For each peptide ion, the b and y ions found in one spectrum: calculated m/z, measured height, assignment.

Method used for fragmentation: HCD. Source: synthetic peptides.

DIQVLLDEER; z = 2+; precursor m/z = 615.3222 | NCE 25
175.119 5 y1
229.118 34 b2
304.162 8 y2
357.177 87 b3
387.703 4 y6^2+
433.204 12 y3
456.245 51 b4
501.267 23 y8^2+
548.231 51 y4
569.329 20 b5
661.315 75 y5
682.413 5 b6
774.399 100 y6
873.468 65 y7
1001.526 27 y8

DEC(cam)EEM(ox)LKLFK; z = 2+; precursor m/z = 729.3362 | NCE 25
147.113 38 y1
245.077 20 b2
294.181 46 y2
405.107 24 b3
407.265 39 y3
526.207 2 b8^2+
527.286 1 y8^2+
534.150 10 b4
535.360 20 y4
582.749 3 b9^2+
607.301 100 y9^2+
648.444 12 y5
663.193 9 b5
671.823 48 y10^2+
795.480 16 y6
810.228 13 b6
923.312 17 b7
924.522 26 y7
1051.407 7 b8
1053.565 27 y8
1164.491 29 b9
1213.596 18 y9
1311.560 25 b10

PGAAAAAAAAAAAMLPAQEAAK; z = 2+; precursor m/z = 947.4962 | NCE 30
147.113 5 y1
155.081 6 b2
218.150 3 y2
226.119 25 b3
289.187 6 y3
297.156 42 b4
368.193 44 b5
418.230 8 y4
439.230 55 b6
510.267 47 b7
546.288 6 y5
581.304 43 b8
617.325 1 y6
652.341 33 b9
714.378 100 y7
723.378 28 b10
794.416 22 b11
827.462 22 y8
865.453 15 b12
936.490 11 b13
958.503 20 y9
1029.540 29 y10
1067.530 7 b14
1100.577 32 y11
1171.614 33 y12
1180.614 7 b15
1242.651 35 y13
1313.688 33 y14
1384.725 28 y15
1455.762 19 y16
1526.800 11 y17
1597.837 3 y18

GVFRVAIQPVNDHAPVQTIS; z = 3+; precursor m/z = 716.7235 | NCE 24
106.050 7 y1
110.071 2 immonium H
219.134 36 y2
315.690 2 b6^2+
320.182 7 y3
372.232 7 b7^2+
436.261 40 b8^2+
448.240 5 y4
484.787 7 b9^2+
534.322 7 b10^2+
630.372 7 b6
639.328 2 y12^2+
644.361 67 y6
743.456 14 b7
752.905 19 b14^2+
801.431 2 b15^2+
850.965 62 b16^2+
852.457 5 y8
871.515 24 b8
914.995 67 b17^2+
965.518 100 b18^2+
1022.060 2 b19^2+

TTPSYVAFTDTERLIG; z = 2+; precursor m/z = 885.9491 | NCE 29
189.123 2 y2
203.103 15 b2
458.309 6 y4
550.251 4 b5
649.319 5 b6
688.399 17 y6
784.901 59 y14^2+
791.891 2 b14^2+
803.426 19 y7
848.433 2 b15^2+
904.473 42 y8
1051.542 60 y9
1122.579 100 y10
1221.647 44 y11
1384.711 17 y12
1469.691 3 b13
1471.743 12 y13
1568.796 20 y14

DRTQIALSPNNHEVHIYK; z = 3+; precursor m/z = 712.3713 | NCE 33
147.113 50 y1
310.176 85 y2
343.185 19 b6^2+
423.260 19 y3
463.248 4 y7^2+
501.242 19 b4
520.270 12 y8^2+
560.319 15 y4
577.291 8 y9^2+
614.326 31 b5
625.817 42 y10^2+
659.388 15 y5
669.333 12 y11^2+
674.342 27 b12^2+
685.363 58 b6
738.863 69 b13^2+
788.397 100 b14^2+
798.447 50 b7
856.927 81 b15^2+
885.479 73 b8
913.469 12 b16^2+
925.489 15 y7
1039.532 4 y8
1096.575 8 b10
1210.617 15 b11
1250.628 19 y10

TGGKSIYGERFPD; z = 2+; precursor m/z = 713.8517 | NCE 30
231.098 34 y2
344.193 41 b4
378.166 12 y3
431.225 34 b5
544.309 19 b6
598.807 19 b11^2+
606.306 12 y10^2+
634.817 19 y11^2+
647.333 9 b12^2+
663.310 19 y5
707.372 16 b7
720.331 53 y6
883.394 100 y7
996.479 44 y8
1083.510 100 y9
1196.606 9 b11